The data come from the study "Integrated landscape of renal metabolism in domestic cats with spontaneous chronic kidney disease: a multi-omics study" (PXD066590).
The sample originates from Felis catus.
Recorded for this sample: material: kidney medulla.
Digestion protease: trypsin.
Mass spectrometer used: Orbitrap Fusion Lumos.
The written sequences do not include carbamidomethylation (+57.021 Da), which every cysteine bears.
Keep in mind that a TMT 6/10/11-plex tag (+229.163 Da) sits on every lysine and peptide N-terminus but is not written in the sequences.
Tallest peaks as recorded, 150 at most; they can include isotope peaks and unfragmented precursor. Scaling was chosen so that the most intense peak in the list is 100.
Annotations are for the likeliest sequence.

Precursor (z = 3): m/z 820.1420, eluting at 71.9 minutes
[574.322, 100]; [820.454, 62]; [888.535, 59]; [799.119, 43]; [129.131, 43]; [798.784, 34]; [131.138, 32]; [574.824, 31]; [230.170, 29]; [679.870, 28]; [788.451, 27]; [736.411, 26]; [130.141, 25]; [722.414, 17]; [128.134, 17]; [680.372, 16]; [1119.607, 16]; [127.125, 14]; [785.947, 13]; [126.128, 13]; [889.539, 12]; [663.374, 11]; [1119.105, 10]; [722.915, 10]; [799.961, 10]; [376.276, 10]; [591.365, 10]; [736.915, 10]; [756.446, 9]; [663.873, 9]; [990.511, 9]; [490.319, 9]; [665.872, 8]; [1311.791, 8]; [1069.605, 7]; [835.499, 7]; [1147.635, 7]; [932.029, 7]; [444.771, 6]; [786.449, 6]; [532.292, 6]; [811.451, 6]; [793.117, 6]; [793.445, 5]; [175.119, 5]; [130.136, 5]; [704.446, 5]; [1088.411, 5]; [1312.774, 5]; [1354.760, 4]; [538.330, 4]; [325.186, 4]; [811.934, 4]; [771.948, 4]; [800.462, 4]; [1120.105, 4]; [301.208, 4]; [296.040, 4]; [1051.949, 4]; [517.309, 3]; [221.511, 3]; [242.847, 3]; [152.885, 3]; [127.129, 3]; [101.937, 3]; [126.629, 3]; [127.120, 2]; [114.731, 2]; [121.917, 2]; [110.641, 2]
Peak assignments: 126.128 (reporter ion) | 127.120 (reporter ion) | 127.125 (reporter ion) | 127.129 (reporter ion) | 128.134 (reporter ion) | 129.131 (reporter ion) | 130.136 (reporter ion) | 130.141 (reporter ion) | 131.138 (reporter ion) | 230.170 (tag ion) | 301.208 (b1) | 325.186 (internal PNL) | 376.276 (y1) | 444.771 (y6^2+) | 490.319 (y2) | 574.322 (b7^2+) | 574.824 (b7^2+ isotope) | 591.365 (y3) | 679.870 (b9^2+) | 680.372 (b9^2+ isotope) | 704.446 (y4) | 736.411 (b10^2+) | 736.915 (b10^2+ isotope) | 785.947 (b11^2+) | 786.449 (b11^2+ isotope) | 888.535 (y6) | 889.539 (y6 isotope) | 1147.635 (b7) | 1311.791 (y10)
Candidates, best first: {"ASGTKEDPNLVPSITNK": "very high, 99%"}
Mods: only the fixed ones
Chemical formula: C99[13C]12H187N24[15N]3O34
Theoretical neutral mass: 2457.4047 Da
Error: -0.2 ppm
Matched intensity: 58%
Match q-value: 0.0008
Protein: Cytochrome c oxidase subunit 5B, mitochondrial (COX5B, A0ABI7XDT4)
Protein positions: 70-86
Stretches of unproven order: S2-D7, P8-N9, P12-S13